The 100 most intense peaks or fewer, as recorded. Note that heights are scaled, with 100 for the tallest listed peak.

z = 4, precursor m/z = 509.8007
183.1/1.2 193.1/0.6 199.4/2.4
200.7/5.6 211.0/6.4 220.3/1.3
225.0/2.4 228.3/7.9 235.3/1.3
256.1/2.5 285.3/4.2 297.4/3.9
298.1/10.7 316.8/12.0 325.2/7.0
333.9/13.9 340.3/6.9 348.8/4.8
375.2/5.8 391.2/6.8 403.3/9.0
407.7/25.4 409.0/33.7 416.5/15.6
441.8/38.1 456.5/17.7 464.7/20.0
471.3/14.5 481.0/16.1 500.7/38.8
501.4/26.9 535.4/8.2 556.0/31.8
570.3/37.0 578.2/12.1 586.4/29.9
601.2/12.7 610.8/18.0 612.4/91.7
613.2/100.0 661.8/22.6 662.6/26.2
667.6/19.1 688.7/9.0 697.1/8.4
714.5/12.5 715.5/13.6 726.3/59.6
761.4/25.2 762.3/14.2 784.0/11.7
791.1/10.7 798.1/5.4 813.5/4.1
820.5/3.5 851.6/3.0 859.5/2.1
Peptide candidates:
#1 K[Label:13C(6)15N(2)]K[Label:13C(6)15N(2)]PAGPSVSELIVQAVSSSK[Label:13C(6)15N(2)] (99%)
Elemental formula: C70[13C]18H154N18[15N]6O29 | Calculated monoisotopic mass: 2035.1740 Da | Mass error: -0.1 ppm | From protein: Histone H1.1 (H1-1, P43275) | Protein positions: 35-54 | Taxon: Mus musculus | Precursor neutral mass: 2035.174 Da | Order not shown by the fragments: K1-P6, S7-V8, S9-L11, A15-S17, S18-K20
Peak assignments: 612.4 = b12++, 726.3 = b14++, 441.8 = b13+++, 570.3 = b17+++, 409.0 = b12+++, 556.0 = b11++, 586.4 = y6, 661.8 = b13++, 714.5 = y7, 298.1 = b6++, 391.2 = b8++, 813.5 = y8, 851.6 = b9-NH3, 256.1 = b2-NH3, 225.0 = y2-NH3

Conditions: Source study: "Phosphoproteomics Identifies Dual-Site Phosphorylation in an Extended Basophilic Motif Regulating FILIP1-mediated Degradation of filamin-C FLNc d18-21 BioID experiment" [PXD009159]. The sample material stems from Mus musculus. Triple SILAC C2 myotubes with electrical pulse stimulation for 4 h, 50 µM biotin for 24 h, lysates mixed 1:1:1, streptavidin bead capture, on-bead trypsin digestion, nano-RPLC C18 on LTQ Orbitrap Elite with CID. Experimental condition: strain: C2; material: myotubes; treatment: electrical pulse stimulation 4 h; time: differentiation day 4; extract: streptavidin pull-down of biotinylated proteins; mixed conditions: BirA* control, BirA*-FLNc d18-21 with biotin, BirA*-FLNc d18-21 without biotin. The digestion used trypsin. Acquired on LTQ Orbitrap Elite. Low-resolution MS/MS; allow 0.5 m/z on fragment masses.